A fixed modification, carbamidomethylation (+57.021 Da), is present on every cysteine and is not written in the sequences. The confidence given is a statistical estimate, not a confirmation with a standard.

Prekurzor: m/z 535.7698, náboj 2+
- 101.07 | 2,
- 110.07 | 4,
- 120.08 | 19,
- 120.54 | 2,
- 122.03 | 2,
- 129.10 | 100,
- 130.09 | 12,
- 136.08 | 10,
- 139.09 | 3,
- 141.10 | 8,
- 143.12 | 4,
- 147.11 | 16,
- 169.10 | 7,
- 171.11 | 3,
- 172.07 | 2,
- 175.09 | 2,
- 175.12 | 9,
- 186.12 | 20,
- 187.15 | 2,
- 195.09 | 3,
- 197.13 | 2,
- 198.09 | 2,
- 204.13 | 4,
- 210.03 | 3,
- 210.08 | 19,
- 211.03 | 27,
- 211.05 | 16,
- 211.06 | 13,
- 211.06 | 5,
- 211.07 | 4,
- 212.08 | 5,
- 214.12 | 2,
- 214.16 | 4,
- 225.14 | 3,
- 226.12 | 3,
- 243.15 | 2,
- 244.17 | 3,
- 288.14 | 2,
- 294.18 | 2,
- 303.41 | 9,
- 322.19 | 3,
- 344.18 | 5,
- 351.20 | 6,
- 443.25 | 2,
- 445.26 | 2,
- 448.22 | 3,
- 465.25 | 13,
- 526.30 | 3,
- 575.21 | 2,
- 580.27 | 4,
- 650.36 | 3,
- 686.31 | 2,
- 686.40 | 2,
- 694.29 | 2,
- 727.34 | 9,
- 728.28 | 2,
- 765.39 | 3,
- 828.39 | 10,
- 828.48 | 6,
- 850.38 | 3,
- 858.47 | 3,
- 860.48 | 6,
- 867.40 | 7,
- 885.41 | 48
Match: GKGTFDNGFK - firm, 99%
PTMs: none | Elemental formula: C48H71N13O15 | Share of listed intensity explained: 56% | Backbone bonds with an ion: 8 of 9 | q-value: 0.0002 | Source protein: Succinate--CoA ligase [GDP-forming] subunit beta, mitochondrial (ScsbetaG, Q9V470) | Position in protein: 77-86 | Protein's organism: Drosophila melanogaster
Annotated peaks:
- 101.07 | 2 ?,
- 110.07 | 4 ?,
- 120.08 | 19 F immonium,
- 120.54 | 2 ?,
- 122.03 | 2 ?,
- 129.10 | 100 y_1-H2O,
- 130.09 | 12 y_1-NH3,
- 136.08 | 10 ?,
- 139.09 | 3 ?,
- 141.10 | 8 ?,
- 143.12 | 4 ?,
- 147.11 | 16 y_1,
- 169.10 | 7 b_2-NH3,
- 171.11 | 3 ?,
- 172.07 | 2 ?,
- 175.09 | 2 ?,
- 175.12 | 9 ?,
- 186.12 | 20 b_2,
- 187.15 | 2 ?,
- 195.09 | 3 ?,
- 197.13 | 2 ?,
- 198.09 | 2 ?,
- 204.13 | 4 ?,
- 210.03 | 3 ?,
- 210.08 | 19 ?,
- 211.03 | 27 ?,
- 211.05 | 16 ?,
- 211.06 | 13 ?,
- 211.06 | 5 ?,
- 211.07 | 4 ?,
- 212.08 | 5 ?,
- 214.12 | 2 ?,
- 214.16 | 4 ?,
- 225.14 | 3 b_3-H2O,
- 226.12 | 3 b_3-NH3,
- 243.15 | 2 b_3,
- 244.17 | 3 ?,
- 288.14 | 2 ?,
- 294.18 | 2 y_2,
- 303.41 | 9 ?,
- 322.19 | 3 ?,
- 344.18 | 5 ?,
- 351.20 | 6 y_3,
- 443.25 | 2 ?,
- 445.26 | 2 ?,
- 448.22 | 3 y_4-NH3,
- 465.25 | 13 y_4,
- 526.30 | 3 ?,
- 575.21 | 2 ?,
- 580.27 | 4 y_5,
- 650.36 | 3 ?,
- 686.31 | 2 ?,
- 686.40 | 2 ?,
- 694.29 | 2 ?,
- 727.34 | 9 y_6,
- 728.28 | 2 ?,
- 765.39 | 3 ?,
- 828.39 | 10 y_7,
- 828.48 | 6 ?,
- 850.38 | 3 ?,
- 858.47 | 3 ?,
- 860.48 | 6 ?,
- 867.40 | 7 y_8-H2O,
- 885.41 | 48 y_8

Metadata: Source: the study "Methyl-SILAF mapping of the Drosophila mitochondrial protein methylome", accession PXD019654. Species: Drosophila melanogaster. Cleavage enzyme: trypsin. Fragment ions were generated by HCD.